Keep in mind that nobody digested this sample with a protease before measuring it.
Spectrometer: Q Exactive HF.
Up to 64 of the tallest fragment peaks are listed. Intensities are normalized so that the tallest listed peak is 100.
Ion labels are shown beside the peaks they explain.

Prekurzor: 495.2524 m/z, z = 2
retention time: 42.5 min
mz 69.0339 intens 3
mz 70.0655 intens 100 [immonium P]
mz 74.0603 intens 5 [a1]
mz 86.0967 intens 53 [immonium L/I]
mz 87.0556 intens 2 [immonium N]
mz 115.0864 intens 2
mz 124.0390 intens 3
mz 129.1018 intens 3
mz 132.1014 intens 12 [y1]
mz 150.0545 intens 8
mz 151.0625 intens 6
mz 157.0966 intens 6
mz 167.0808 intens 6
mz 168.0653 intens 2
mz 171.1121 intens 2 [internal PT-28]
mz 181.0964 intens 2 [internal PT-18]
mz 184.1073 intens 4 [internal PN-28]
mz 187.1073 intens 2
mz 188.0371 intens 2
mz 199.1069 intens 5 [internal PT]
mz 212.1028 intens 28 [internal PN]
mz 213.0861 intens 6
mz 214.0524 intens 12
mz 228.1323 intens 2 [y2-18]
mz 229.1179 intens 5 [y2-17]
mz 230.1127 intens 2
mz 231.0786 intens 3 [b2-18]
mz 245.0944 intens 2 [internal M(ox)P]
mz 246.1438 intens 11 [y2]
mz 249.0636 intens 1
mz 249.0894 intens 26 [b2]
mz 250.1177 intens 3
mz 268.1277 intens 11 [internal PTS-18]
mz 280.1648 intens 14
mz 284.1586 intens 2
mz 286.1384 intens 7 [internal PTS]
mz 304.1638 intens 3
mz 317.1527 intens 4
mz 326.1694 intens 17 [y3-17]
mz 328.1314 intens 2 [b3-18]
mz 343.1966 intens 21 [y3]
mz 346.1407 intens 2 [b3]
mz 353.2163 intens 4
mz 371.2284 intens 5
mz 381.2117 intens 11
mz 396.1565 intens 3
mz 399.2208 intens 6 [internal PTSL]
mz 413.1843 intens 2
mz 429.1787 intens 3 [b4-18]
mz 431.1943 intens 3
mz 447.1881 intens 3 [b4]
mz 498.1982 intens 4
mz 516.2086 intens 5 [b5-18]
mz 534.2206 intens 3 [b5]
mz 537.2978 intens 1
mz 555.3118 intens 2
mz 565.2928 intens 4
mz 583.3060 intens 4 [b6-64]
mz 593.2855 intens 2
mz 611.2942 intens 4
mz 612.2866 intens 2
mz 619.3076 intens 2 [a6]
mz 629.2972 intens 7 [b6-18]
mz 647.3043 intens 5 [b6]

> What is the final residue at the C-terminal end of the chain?
Leucine or isoleucine (L/I)

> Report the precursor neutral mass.
988.490 Da, found by subtracting 1.00728 from the m/z and multiplying the difference by 2.

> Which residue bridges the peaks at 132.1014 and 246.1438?
Spacing 114.0424 -> asparagine (N), residue mass 114.0429.

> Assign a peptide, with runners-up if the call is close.
1. TM(ox)PTSLPNL (99%)

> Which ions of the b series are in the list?
b2, b3, b4, b5 and b6.

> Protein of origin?
Neurogenic locus notch homolog protein 2 (NOTCH2, Q04721), residues 2111 to 2119.